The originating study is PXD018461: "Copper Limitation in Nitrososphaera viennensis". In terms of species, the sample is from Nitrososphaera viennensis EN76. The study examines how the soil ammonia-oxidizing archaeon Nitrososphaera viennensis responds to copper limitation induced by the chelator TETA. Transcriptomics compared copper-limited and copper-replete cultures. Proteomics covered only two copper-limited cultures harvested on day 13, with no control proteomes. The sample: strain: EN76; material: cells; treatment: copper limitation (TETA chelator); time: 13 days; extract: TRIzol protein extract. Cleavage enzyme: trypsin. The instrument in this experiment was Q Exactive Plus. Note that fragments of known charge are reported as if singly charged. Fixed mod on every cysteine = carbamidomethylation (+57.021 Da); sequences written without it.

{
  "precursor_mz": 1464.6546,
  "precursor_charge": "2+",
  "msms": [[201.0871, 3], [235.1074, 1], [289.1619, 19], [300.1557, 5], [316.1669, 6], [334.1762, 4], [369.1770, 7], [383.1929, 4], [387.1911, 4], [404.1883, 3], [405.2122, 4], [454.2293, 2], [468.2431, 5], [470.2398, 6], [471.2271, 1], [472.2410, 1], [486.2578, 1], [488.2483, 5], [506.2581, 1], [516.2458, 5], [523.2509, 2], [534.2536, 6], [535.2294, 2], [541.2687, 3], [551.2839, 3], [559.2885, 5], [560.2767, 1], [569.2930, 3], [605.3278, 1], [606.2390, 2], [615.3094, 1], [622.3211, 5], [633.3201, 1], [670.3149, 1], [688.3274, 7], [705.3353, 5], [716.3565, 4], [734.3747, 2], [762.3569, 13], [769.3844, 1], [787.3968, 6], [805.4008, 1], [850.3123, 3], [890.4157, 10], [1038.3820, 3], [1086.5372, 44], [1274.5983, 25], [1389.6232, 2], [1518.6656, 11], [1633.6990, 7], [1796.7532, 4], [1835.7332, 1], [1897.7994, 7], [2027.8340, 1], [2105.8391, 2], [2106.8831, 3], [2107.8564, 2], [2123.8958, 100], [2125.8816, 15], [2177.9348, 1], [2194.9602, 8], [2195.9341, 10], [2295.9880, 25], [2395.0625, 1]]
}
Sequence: FSVAEVTAPETYDEDGMPVQGGLMDNR, confident, 99%
Cleavages seen: 20 of 26
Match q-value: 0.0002
Protein match: Multifunctional fusion protein (rpoA, A0A060HJ87)
Residues: 78-104
Identified fragments:
- 201.0871: internal-AE
- 235.1074: b2
- 289.1619: y2
- 300.1557: internal-VAE
- 316.1669: b3-H2O
- 334.1762: b3
- 404.1883: y3
- 405.2122: b4
- 506.2581: a5
- 516.2458: b5-H2O
- 534.2536: b5
- 535.2294: y4
- 605.3278: a6
- 606.2390: internal-PETYD
- 615.3094: b6-H2O
- 633.3201: b6
- 705.3353: y6
- 716.3565: b7-H2O
- 734.3747: b7
- 762.3569: y7
- 787.3968: b8-H2O
- 805.4008: b8
- 890.4157: y8
- 1086.5372: y10
- 1274.5983: y12
- 1389.6232: y13
- 1518.6656: y14
- 1633.6990: y15
- 1796.7532: y16
- 1897.7994: y17
- 2106.8831: y19-NH3
- 2123.8958: y19
- 2295.9880: y21
- 2395.0625: y22